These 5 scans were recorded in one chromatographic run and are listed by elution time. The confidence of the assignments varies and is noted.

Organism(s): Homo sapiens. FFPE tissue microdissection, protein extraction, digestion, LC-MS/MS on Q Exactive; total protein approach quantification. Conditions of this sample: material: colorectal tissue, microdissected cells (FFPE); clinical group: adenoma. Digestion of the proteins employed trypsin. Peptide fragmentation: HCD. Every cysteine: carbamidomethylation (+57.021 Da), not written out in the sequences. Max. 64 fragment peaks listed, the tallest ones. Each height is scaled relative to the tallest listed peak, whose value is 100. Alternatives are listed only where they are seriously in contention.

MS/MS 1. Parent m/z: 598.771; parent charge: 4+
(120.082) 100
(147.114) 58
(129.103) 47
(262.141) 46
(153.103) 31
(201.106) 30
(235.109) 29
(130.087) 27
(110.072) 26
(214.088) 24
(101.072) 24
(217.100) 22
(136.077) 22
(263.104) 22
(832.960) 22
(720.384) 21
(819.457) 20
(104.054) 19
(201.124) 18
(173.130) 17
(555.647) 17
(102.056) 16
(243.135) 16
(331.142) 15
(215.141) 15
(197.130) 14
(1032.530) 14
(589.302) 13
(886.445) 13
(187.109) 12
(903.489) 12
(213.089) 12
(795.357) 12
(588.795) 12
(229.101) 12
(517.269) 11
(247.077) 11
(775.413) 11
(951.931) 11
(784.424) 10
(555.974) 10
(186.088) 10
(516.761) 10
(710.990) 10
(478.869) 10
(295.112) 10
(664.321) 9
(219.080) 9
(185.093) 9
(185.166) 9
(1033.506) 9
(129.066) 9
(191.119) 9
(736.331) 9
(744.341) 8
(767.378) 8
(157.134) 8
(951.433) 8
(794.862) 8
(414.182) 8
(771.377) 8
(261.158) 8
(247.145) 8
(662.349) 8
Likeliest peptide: FDPMGQQTCSAHPARFSPDDK
Confidence: 90%
Matched intensity: 45%; Protein match: H/ACA ribonucleoprotein complex subunit 3 (NOP10, Q9NPE3); Residues: 20-40
Peaks accounted for:
(120.082) 100 "F immonium"
(147.114) 58 "y_1"
(129.103) 47 "y_1-H2O"
(262.141) 46 "y_2"
(153.103) 31 "unassigned"
(201.106) 30 "unassigned"
(235.109) 29 "a_2"
(130.087) 27 "y_1-NH3"
(110.072) 26 "H immonium"
(214.088) 24 "unassigned"
(101.072) 24 "Q immonium"
(217.100) 22 "unassigned"
(136.077) 22 "unassigned"
(263.104) 22 "b_2"
(832.960) 22 "unassigned"
(720.384) 21 "unassigned"
(819.457) 20 "unassigned"
(104.054) 19 "M immonium"
(201.124) 18 "unassigned"
(173.130) 17 "unassigned"
(555.647) 17 "unassigned"
(102.056) 16 "unassigned"
(243.135) 16 "unassigned"
(331.142) 15 "unassigned"
(215.141) 15 "unassigned"
(197.130) 14 "unassigned"
(1032.530) 14 "y_9"
(589.302) 13 "unassigned"
(886.445) 13 "unassigned"
(187.109) 12 "unassigned"
(903.489) 12 "unassigned"
(213.089) 12 "unassigned"
(795.357) 12 "y_14++ iso1"
(588.795) 12 "unassigned"
(229.101) 12 "y_4-NH3++"
(517.269) 11 "unassigned"
(247.077) 11 "unassigned"
(775.413) 11 "unassigned"
(951.931) 11 "y_17++ iso1"
(784.424) 10 "unassigned"
(555.974) 10 "unassigned"
(186.088) 10 "unassigned"
(516.761) 10 "y_9++"
(710.990) 10 "unassigned"
(478.869) 10 "unassigned"
(295.112) 10 "unassigned"
(664.321) 9 "y_12++"
(219.080) 9 "unassigned"
(185.093) 9 "unassigned"
(185.166) 9 "unassigned"
(1033.506) 9 "unassigned"
(129.066) 9 "unassigned"
(191.119) 9 "unassigned"
(736.331) 9 "unassigned"
(744.341) 8 "y_13++"
(767.378) 8 "unassigned"
(157.134) 8 "unassigned"
(951.433) 8 "y_17++"
(794.862) 8 "y_14++"
(414.182) 8 "PMGQ internal"
(771.377) 8 "unassigned"
(261.158) 8 "unassigned"
(247.145) 8 "unassigned"
(662.349) 8 "unassigned"

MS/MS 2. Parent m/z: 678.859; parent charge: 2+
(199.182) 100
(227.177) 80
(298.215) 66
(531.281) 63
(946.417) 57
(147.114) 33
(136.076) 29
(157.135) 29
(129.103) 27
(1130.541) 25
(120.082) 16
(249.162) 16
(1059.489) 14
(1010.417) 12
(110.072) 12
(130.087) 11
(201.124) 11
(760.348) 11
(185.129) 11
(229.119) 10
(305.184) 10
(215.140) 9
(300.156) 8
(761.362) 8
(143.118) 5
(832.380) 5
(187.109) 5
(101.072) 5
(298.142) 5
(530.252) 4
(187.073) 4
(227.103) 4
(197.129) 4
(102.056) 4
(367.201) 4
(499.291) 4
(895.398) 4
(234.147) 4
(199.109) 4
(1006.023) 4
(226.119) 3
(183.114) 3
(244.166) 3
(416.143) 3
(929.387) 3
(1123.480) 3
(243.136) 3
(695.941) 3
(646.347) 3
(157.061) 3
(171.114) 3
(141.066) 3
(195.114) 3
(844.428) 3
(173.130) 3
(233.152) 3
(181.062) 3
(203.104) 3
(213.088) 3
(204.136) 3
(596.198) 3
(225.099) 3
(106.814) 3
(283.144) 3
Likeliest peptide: LIAINAN(deam)DPEASK
Confidence: 65%
Lower-ranked matches: LIAIN(deam)ANDPEASK (prob. 35%)
The doubt is over which residue is modified.
Protein match: Inorganic pyrophosphatase 2, mitochondrial (PPA2, Q9H2U2); Residues: 204-216
Peaks accounted for (first sequence):
(199.182) 100 "a_2"
(227.177) 80 "b_2"
(298.215) 66 "b_3"
(531.281) 63 "y_5"
(946.417) 57 "y_9"
(147.114) 33 "y_1"
(136.076) 29 "unassigned"
(157.135) 29 "IA-CO internal"
(129.103) 27 "y_1-H2O"
(1130.541) 25 "y_11"
(120.082) 16 "unassigned"
(249.162) 16 "unassigned"
(1059.489) 14 "unassigned"
(1010.417) 12 "unassigned"
(110.072) 12 "unassigned"
(130.087) 11 "y_1-NH3"
(201.124) 11 "unassigned"
(760.348) 11 "unassigned"
(185.129) 11 "IA internal"
(229.119) 10 "unassigned"
(305.184) 10 "y_3"
(215.140) 9 "unassigned"
(300.156) 8 "unassigned"
(761.362) 8 "unassigned"
(143.118) 5 "unassigned"
(832.380) 5 "y_8"
(187.109) 5 "unassigned"
(101.072) 5 "unassigned"
(298.142) 5 "PEA internal"
(530.252) 4 "y_10++"
(187.073) 4 "AN(deam) internal"
(227.103) 4 "PE internal"
(197.129) 4 "unassigned"
(102.056) 4 "E immonium"
(367.201) 4 "unassigned"
(499.291) 4 "unassigned"
(895.398) 4 "unassigned"
(234.147) 4 "y_2"
(199.109) 4 "PE-CO internal"
(1006.023) 4 "unassigned"
(226.119) 3 "unassigned"
(183.114) 3 "unassigned"
(244.166) 3 "unassigned"
(416.143) 3 "NAN(deam)D internal"
(929.387) 3 "y_9-NH3"
(1123.480) 3 "unassigned"
(243.136) 3 "unassigned"
(695.941) 3 "unassigned"
(646.347) 3 "unassigned"
(157.061) 3 "unassigned"
(171.114) 3 "unassigned"
(141.066) 3 "unassigned"
(195.114) 3 "unassigned"
(844.428) 3 "unassigned"
(173.130) 3 "unassigned"
(233.152) 3 "unassigned"
(181.062) 3 "unassigned"
(203.104) 3 "unassigned"
(213.088) 3 "DP internal"
(204.136) 3 "unassigned"
(596.198) 3 "unassigned"
(225.099) 3 "unassigned"
(106.814) 3 "unassigned"
(283.144) 3 "unassigned"

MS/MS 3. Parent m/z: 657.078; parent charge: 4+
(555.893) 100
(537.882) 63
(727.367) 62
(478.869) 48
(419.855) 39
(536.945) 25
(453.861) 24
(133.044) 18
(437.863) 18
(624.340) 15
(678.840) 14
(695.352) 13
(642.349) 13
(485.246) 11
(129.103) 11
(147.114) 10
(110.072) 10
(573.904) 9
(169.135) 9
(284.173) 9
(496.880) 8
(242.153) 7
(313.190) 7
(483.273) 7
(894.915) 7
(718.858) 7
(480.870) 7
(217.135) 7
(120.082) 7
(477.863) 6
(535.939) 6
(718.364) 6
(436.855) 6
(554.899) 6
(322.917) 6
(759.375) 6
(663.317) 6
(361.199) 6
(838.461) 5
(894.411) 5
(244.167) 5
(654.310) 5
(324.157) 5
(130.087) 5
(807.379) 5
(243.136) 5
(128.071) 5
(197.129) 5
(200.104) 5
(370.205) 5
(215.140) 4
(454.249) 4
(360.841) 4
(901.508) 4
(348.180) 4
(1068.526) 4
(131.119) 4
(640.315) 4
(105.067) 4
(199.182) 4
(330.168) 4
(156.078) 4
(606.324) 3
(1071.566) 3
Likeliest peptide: QAILESPVSSCPPELANHPDAQHK
Confidence: 90%
Matched intensity: 34%; Protein match: Probable ATP-dependent RNA helicase DDX23 (DDX23, Q9BUQ8); Residues: 781-804
Peaks accounted for:
(555.893) 100 "unassigned"
(537.882) 63 "unassigned"
(727.367) 62 "y_13++"
(478.869) 48 "unassigned"
(419.855) 39 "unassigned"
(536.945) 25 "unassigned"
(453.861) 24 "unassigned"
(133.044) 18 "C(cam) immonium"
(437.863) 18 "unassigned"
(624.340) 15 "b_6-H2O"
(678.840) 14 "y_12++"
(695.352) 13 "y_6"
(642.349) 13 "b_6"
(485.246) 11 "y_13+++"
(129.103) 11 "y_1-H2O"
(147.114) 10 "y_1"
(110.072) 10 "H immonium"
(573.904) 9 "unassigned"
(169.135) 9 "unassigned"
(284.173) 9 "y_2"
(496.880) 8 "unassigned"
(242.153) 7 "unassigned"
(313.190) 7 "b_3"
(483.273) 7 "y_4"
(894.915) 7 "y_16++ iso1"
(718.858) 7 "y_13-NH3++"
(480.870) 7 "unassigned"
(217.135) 7 "unassigned"
(120.082) 7 "unassigned"
(477.863) 6 "unassigned"
(535.939) 6 "unassigned"
(718.364) 6 "y_13-H2O++"
(436.855) 6 "unassigned"
(554.899) 6 "unassigned"
(322.917) 6 "unassigned"
(759.375) 6 "unassigned"
(663.317) 6 "unassigned"
(361.199) 6 "unassigned"
(838.461) 5 "unassigned"
(894.411) 5 "y_16++"
(244.167) 5 "unassigned"
(654.310) 5 "unassigned"
(324.157) 5 "PPE internal"
(130.087) 5 "y_1-NH3"
(807.379) 5 "y_14++"
(243.136) 5 "unassigned"
(128.071) 5 "unassigned"
(197.129) 5 "unassigned"
(200.104) 5 "b_2"
(370.205) 5 "unassigned"
(215.140) 4 "unassigned"
(454.249) 4 "unassigned"
(360.841) 4 "unassigned"
(901.508) 4 "unassigned"
(348.180) 4 "y_6++"
(1068.526) 4 "unassigned"
(131.119) 4 "unassigned"
(640.315) 4 "unassigned"
(105.067) 4 "unassigned"
(199.182) 4 "unassigned"
(330.168) 4 "LES internal"
(156.078) 4 "unassigned"
(606.324) 3 "unassigned"
(1071.566) 3 "unassigned"

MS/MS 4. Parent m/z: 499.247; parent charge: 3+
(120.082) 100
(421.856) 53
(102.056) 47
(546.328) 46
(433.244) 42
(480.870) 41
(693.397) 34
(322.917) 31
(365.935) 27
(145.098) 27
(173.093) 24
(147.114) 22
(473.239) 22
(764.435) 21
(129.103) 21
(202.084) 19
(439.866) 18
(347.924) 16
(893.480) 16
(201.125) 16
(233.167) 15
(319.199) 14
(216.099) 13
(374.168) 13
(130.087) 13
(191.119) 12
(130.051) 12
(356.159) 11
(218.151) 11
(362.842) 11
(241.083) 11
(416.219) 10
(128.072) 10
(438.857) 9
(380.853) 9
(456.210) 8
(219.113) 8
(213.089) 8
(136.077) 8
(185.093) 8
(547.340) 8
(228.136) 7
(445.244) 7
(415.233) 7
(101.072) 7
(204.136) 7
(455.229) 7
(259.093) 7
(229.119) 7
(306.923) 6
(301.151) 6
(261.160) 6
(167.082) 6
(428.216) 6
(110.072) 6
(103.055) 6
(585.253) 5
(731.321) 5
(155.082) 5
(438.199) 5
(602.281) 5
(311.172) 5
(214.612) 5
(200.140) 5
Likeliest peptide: TASNVEEAFINTAK with an M+1 precursor
Confidence: 90%
Matched intensity: 67%; Protein match: Ras-related protein Rab-2A (RAB2A, P61019); Residues: 152-165
Peaks accounted for:
(120.082) 100 "F immonium"
(421.856) 53 "unassigned"
(102.056) 47 "E immonium"
(546.328) 46 "y_5"
(433.244) 42 "y_4"
(480.870) 41 "unassigned"
(693.397) 34 "y_6"
(322.917) 31 "unassigned"
(365.935) 27 "unassigned"
(145.098) 27 "a_2"
(173.093) 24 "b_2"
(147.114) 22 "y_1"
(473.239) 22 "b_5"
(764.435) 21 "y_7"
(129.103) 21 "y_1-H2O"
(202.084) 19 "SN internal"
(439.866) 18 "unassigned"
(347.924) 16 "unassigned"
(893.480) 16 "y_8"
(201.125) 16 "y_2-NH3"
(233.167) 15 "FI-CO internal"
(319.199) 14 "y_3"
(216.099) 13 "NT internal"
(374.168) 13 "b_4"
(130.087) 13 "y_1-NH3"
(191.119) 12 "AF-CO internal"
(130.051) 12 "unassigned"
(356.159) 11 "b_4-H2O"
(218.151) 11 "y_2"
(362.842) 11 "unassigned"
(241.083) 11 "EE-H2O internal"
(416.219) 10 "y_4-NH3"
(128.072) 10 "unassigned"
(438.857) 9 "unassigned"
(380.853) 9 "unassigned"
(456.210) 8 "b_5-NH3"
(219.113) 8 "AF internal"
(213.089) 8 "unassigned"
(136.077) 8 "unassigned"
(185.093) 8 "unassigned"
(547.340) 8 "unassigned"
(228.136) 7 "IN internal"
(445.244) 7 "a_5"
(415.233) 7 "y_4-H2O"
(101.072) 7 "unassigned"
(204.136) 7 "unassigned"
(455.229) 7 "b_5-H2O"
(259.093) 7 "EE internal"
(229.119) 7 "VE internal"
(306.923) 6 "unassigned"
(301.151) 6 "SNV internal"
(261.160) 6 "FI internal"
(167.082) 6 "unassigned"
(428.216) 6 "unassigned"
(110.072) 6 "unassigned"
(103.055) 6 "unassigned"
(585.253) 5 "b_6-NH3"
(731.321) 5 "b_7"
(155.082) 5 "b_2-H2O"
(438.199) 5 "unassigned"
(602.281) 5 "b_6"
(311.172) 5 "unassigned"
(214.612) 5 "unassigned"
(200.140) 5 "y_2-H2O"

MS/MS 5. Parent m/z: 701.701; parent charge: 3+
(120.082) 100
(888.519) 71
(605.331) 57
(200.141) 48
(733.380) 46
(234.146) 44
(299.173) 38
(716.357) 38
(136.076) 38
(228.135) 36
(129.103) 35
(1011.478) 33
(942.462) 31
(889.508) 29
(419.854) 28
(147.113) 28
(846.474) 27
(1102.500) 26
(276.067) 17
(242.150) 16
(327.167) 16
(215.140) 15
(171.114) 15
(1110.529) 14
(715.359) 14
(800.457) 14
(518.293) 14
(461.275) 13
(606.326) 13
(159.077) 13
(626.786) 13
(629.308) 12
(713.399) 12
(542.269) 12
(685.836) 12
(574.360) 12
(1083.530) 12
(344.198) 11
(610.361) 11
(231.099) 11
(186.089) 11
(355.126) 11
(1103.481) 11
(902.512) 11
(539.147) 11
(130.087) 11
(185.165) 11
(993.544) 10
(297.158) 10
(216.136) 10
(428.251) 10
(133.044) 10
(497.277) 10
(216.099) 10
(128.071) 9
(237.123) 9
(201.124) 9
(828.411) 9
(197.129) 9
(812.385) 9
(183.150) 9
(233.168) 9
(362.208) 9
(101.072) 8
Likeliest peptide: QGLPTLQQDEFLQSGVQSK
Confidence: 99%
Matched intensity: 54%; Protein match: Aftiphilin (AFTPH, Q6ULP2); Residues: 315-333
Peaks accounted for:
(120.082) 100 "F immonium"
(888.519) 71 "unassigned"
(605.331) 57 "y_6"
(200.141) 48 "VQ-CO internal"
(733.380) 46 "y_7"
(234.146) 44 "y_2"
(299.173) 38 "b_3"
(716.357) 38 "y_7-NH3"
(136.076) 38 "unassigned"
(228.135) 36 "VQ internal"
(129.103) 35 "y_1-H2O"
(1011.478) 33 "unassigned"
(942.462) 31 "unassigned"
(889.508) 29 "unassigned"
(419.854) 28 "unassigned"
(147.113) 28 "y_1"
(846.474) 27 "y_8"
(1102.500) 26 "unassigned"
(276.067) 17 "unassigned"
(242.150) 16 "LQ internal"
(327.167) 16 "unassigned"
(215.140) 15 "TL internal"
(171.114) 15 "GL internal"
(1110.529) 14 "b_10"
(715.359) 14 "unassigned"
(800.457) 14 "unassigned"
(518.293) 14 "y_5"
(461.275) 13 "y_4"
(606.326) 13 "unassigned"
(159.077) 13 "unassigned"
(626.786) 13 "unassigned"
(629.308) 12 "unassigned"
(713.399) 12 "unassigned"
(542.269) 12 "unassigned"
(685.836) 12 "unassigned"
(574.360) 12 "unassigned"
(1083.530) 12 "unassigned"
(344.198) 11 "y_3-H2O"
(610.361) 11 "b_6"
(231.099) 11 "unassigned"
(186.089) 11 "b_2"
(355.126) 11 "unassigned"
(1103.481) 11 "unassigned"
(902.512) 11 "unassigned"
(539.147) 11 "unassigned"
(130.087) 11 "y_1-NH3"
(185.165) 11 "unassigned"
(993.544) 10 "y_9"
(297.158) 10 "unassigned"
(216.136) 10 "y_2-H2O"
(428.251) 10 "unassigned"
(133.044) 10 "unassigned"
(497.277) 10 "b_5"
(216.099) 10 "QS internal"
(128.071) 9 "unassigned"
(237.123) 9 "unassigned"
(201.124) 9 "unassigned"
(828.411) 9 "unassigned"
(197.129) 9 "TL-H2O internal"
(812.385) 9 "unassigned"
(183.150) 9 "unassigned"
(233.168) 9 "unassigned"
(362.208) 9 "y_3"
(101.072) 8 "a_1"